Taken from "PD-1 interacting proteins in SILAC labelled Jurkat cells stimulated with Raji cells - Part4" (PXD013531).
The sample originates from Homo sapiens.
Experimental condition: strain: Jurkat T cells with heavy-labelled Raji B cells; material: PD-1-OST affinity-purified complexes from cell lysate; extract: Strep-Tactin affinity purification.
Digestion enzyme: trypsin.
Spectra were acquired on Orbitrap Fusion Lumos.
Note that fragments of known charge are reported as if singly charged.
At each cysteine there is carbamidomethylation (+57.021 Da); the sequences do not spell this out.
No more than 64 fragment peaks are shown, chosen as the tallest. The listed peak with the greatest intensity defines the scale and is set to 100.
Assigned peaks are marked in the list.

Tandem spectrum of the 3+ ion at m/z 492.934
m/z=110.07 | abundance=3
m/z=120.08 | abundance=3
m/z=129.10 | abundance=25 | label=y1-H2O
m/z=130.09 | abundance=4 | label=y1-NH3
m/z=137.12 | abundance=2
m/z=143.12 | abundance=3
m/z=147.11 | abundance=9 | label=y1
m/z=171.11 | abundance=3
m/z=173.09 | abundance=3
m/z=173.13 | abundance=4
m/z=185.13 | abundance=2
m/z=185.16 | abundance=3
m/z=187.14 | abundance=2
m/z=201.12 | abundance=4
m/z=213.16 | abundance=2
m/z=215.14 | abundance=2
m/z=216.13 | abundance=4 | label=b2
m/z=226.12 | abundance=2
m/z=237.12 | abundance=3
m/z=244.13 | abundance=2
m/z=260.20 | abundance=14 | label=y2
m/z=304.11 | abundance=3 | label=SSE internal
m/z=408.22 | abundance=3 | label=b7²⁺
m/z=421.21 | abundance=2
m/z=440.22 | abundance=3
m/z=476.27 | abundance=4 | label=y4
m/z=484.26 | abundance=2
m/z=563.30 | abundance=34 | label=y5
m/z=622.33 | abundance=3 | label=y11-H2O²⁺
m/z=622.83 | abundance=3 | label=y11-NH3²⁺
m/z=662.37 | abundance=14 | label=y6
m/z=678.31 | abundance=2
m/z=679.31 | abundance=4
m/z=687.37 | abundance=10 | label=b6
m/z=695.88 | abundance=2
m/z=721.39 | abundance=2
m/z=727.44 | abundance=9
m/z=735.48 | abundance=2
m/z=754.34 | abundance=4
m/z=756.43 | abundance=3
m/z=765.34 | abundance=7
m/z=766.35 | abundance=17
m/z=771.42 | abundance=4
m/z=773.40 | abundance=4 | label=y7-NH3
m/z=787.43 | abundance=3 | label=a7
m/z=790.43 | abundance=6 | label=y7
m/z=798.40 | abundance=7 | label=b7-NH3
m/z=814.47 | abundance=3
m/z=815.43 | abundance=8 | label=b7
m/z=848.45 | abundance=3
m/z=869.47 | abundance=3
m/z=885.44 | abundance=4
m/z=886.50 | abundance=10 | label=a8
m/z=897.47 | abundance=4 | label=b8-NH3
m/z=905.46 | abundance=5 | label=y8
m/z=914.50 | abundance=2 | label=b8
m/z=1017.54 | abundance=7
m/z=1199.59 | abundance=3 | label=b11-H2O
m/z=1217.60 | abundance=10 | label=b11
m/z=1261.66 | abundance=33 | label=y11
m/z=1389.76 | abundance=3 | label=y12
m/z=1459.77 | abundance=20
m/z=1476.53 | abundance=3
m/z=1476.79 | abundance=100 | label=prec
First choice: SKDKLDQVSSEIK [99%]
Modified residues: none | Formula: C62H109N17O24 | Intensity explained: 69% | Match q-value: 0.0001 | Protein: Very-long-chain 3-oxoacyl-CoA reductase (HSD17B12, Q53GQ0) | Protein positions: 83-95 | Organism: Homo sapiens | Neutral mass: 1475.780 Da